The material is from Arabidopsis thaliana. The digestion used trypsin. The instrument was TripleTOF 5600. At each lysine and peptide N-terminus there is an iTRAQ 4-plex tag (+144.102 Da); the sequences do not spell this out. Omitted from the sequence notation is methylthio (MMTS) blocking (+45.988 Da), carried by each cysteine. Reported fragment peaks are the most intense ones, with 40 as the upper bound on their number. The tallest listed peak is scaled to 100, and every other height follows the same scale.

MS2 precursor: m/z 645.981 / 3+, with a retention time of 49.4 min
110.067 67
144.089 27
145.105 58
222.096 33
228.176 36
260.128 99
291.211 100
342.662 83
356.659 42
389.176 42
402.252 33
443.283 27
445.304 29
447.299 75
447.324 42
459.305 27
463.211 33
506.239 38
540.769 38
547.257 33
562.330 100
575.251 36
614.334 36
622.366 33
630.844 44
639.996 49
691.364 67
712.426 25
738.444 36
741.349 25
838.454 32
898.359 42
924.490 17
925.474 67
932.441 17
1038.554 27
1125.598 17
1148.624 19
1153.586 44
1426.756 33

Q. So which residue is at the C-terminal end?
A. Lysine, i.e. K.

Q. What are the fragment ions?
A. 291.211 = y1 +K, 447.299 = y3 +GV, 562.330 = y4 +D, 691.364 = y5 +E, 838.454 = y6 +F, 925.474 = y7 +S, 1038.554 = y8 +L, 1153.586 = y9 +D, 389.176 = b2 +DE, 575.251 = b3 +W, 356.659 = b4²⁺ +H, 898.359 = b6 +AD, 506.239 = b7²⁺ +L, 547.257 = a3

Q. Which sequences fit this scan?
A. DEWHADLSFEDGVK
ID confidence: very high

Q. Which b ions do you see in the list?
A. b2, b3, b4, b6 and b7.

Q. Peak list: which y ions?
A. y1, y3, y4, y5, y6, y7, y8 and y9.

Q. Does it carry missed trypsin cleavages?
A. Missed sites: 0.

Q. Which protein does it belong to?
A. Proteasome subunit beta type-4 (PBG1, Q7DLR9), residues 175 to 188 (shared; other genes: 1).